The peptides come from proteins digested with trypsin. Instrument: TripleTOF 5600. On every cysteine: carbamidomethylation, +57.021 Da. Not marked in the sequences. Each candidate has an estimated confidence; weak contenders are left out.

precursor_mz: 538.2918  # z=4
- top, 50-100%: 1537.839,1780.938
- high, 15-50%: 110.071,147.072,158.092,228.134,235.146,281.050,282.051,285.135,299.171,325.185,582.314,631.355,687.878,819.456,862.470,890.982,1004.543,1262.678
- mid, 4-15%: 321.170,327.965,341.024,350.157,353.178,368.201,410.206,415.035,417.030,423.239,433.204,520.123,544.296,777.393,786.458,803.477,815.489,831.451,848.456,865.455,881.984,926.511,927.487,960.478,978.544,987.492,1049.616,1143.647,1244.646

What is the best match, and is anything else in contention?
LNAAGSVYLTRPSLFHFTR - 99%

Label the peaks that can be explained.
1537.839 [y12], 1780.938 [y15], 890.982 [y15^2+], 1004.543 [y8], 687.878 [y11^2+], 631.355 [y10^2+], 299.171 [b3], 285.135 [internal-FH], 862.470 [y14^2+], 158.092 [y1-NH3], 110.071 [imm. H], 228.134 [b2], 353.178 [b4-NH3], 423.239 [y3], 926.511 [y16^2+], 987.492 [y8-NH3], 881.984 [y15-H2O^2+], 410.206 [b5-NH3], 1244.646 [y10-NH3]

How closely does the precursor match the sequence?
Error in ppm: -2.4 (calculated m/z 538.2931).

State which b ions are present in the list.
b2 and b3.